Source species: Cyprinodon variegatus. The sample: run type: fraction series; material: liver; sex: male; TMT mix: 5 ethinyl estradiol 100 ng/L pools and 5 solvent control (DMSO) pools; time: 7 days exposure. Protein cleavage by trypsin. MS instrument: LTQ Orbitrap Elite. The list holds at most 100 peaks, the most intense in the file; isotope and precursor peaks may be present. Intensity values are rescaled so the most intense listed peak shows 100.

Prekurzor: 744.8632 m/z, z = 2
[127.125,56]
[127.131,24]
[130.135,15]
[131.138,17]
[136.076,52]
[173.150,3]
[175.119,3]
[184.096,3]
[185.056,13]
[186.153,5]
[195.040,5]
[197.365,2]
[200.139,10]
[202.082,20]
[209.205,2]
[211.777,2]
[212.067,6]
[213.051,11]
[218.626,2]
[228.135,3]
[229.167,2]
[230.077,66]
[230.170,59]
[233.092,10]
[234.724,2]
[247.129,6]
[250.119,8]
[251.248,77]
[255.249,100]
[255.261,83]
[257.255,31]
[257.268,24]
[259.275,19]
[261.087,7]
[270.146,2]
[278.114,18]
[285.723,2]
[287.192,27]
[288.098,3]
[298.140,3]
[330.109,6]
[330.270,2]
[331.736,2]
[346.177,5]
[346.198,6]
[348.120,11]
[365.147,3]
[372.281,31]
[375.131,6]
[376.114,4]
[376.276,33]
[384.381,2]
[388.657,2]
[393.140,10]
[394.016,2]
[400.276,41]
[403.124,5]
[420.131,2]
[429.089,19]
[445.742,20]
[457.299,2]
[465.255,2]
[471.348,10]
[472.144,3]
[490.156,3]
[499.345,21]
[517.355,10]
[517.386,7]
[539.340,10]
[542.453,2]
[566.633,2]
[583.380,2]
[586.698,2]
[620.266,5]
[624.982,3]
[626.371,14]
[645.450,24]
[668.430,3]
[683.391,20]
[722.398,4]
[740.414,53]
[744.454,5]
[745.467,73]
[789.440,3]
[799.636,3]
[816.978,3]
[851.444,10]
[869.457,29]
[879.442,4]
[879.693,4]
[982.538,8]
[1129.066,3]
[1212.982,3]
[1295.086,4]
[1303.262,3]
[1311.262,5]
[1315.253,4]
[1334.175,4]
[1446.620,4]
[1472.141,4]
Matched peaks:
- y1, 376.276
- y2, 539.340
- y3, 626.371
- y4, 683.391
- y5, 740.414
- y6, 869.457
- y7, 982.538
- b2, 230.077
- b3, 393.140
- b5, 620.266
- y5-H2O, 722.398
- y6-H2O, 851.444
- b2-H2O, 212.067
- b2-NH3, 213.051
- b3-H2O, 375.131
- b3-NH3, 376.114
- b4-NH3, 490.156
- a2, 202.082
- a3, 365.147
- imm(Y), 136.076
- whole tag, 230.170
- reporter ion, 127.125
- reporter ion, 127.131
- reporter ion, 130.135
- reporter ion, 131.138
Candidate sequences:
- DNYNLEGGSYK(tmt) 99%
Mods: a TMT 6/10/11-plex tag on K11
Elemental formula: C62[13C]4H98N15[15N]O23
Theoretical neutral mass: 1487.7095 Da
Matched intensity: 38%
Bond coverage: 9 of 10